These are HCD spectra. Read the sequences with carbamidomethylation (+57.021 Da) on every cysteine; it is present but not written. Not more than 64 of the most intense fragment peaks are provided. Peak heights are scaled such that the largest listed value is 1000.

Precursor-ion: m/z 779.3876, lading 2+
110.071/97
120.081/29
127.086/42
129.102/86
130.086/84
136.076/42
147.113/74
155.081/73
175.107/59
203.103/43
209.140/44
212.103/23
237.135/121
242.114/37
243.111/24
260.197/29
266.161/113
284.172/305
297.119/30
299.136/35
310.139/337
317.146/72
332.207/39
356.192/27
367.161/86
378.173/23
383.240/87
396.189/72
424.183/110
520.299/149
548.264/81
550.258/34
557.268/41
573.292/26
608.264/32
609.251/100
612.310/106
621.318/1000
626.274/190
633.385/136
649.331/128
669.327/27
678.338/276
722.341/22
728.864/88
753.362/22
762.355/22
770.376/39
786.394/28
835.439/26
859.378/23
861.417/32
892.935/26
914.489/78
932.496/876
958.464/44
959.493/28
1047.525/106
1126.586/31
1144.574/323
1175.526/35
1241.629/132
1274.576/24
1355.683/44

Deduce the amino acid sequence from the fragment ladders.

The precursor, m/z 779.3876 with charge state 2+, has neutral mass 1556.761 Da.

y ladder from the C-terminus, baseline water + proton = 19.018:
y1 147.113: +128.095 = K
y2 284.172: +137.059 = H
y3 383.240: +99.068 = V
y4 520.299: +137.059 = H
y5 633.385: +113.086 = L/I
y7 835.439: +202.054 = a gap that could be D + S
y8 932.496: +97.057 = P
y9 1047.525: +115.029 = D
y10 1144.574: +97.049 = P
y11 1241.629: +97.055 = P
y ion 1355.683: +114.054 = a gap consistent with N, or G + G
Step from the last y ion to MH+: 202.08 = a gap that could be A + M, or T + T

The b-ion series, read from the N-terminus, with a start of 1.007 (one proton):
b2 203.103: +202.096 = a gap that could be A + M, or T + T
b ion 317.146: +114.043 = a gap consistent with N, or G + G
b ion 626.274: +309.128 = a gap, not read here
b ion 1175.526: +549.252 = a gap, not read here
Gap from the last b ion to MH+ - H2O: 364.23 = a gap, not read here

Partial sequence: (202.096 Da)(114.043 Da)PPDP(202.054 Da)LHVHK. I and L are not distinguished.

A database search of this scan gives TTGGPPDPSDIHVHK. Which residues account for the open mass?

- TT: calculated 202.095, observed 202.096
- GG: calculated 114.043, observed 114.043
- SD: calculated 202.059, observed 202.054
Total: 1556.758 Da calculated, 1556.761 Da from the precursor.

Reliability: high
Fragment annotation:
  110.071 immonium H
  127.086 int(GP-CO)
  129.102 y1-H2O
  130.086 y1-NH3
  147.113 y1
  155.081 int(GP)
  175.107 a2
  203.103 b2
  209.140 int(HV-CO)
  212.103 int(GGP)
  237.135 int(HV)
  242.114 b3-H2O
  266.161 y2-H2O
  284.172 y2
  299.136 b4-H2O
  310.139 int(PPD)
  317.146 b4
  367.161 int(GPPD)
  383.240 y3
  396.189 b5-H2O
  520.299 y4
  550.258 int(PSDIH)
  608.264 b7-H2O
  609.251 int(PPDPSD)
  612.310 y11-H2O++
  621.318 y11++
  626.274 b7
  633.385 y5
  649.331 int(PSDIHV)
  669.327 y13-H2O++
  678.338 y13++
  728.864 y14++
  770.376 prec-H2O++
  835.439 y7
  914.489 y8-H2O
  932.496 y8
  1047.525 y9
  1144.574 y10
  1175.526 b12
  1241.629 y11
  1355.683 y13